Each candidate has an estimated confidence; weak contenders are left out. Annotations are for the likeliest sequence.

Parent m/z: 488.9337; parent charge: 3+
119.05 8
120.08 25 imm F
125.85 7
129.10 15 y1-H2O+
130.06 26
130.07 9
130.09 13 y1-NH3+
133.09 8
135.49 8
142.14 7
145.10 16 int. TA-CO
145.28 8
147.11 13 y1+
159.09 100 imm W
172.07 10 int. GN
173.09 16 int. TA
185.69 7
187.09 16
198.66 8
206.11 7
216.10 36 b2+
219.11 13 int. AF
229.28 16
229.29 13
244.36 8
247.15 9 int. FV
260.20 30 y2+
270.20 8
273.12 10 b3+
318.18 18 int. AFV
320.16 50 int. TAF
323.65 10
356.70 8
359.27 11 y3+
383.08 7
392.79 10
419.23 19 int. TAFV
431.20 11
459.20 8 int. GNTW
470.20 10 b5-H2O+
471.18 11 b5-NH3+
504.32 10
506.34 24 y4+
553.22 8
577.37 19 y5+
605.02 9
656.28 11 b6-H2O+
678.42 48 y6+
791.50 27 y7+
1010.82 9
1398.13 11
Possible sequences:
#1 SQGNTWLTAFVLK (prob. 0.99)
Backbone bonds with an ion: 9 of 12
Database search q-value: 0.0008
Measured neutral mass: 1463.779 Da

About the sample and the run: enzyme=trypsin. Data acquired on Q Exactive.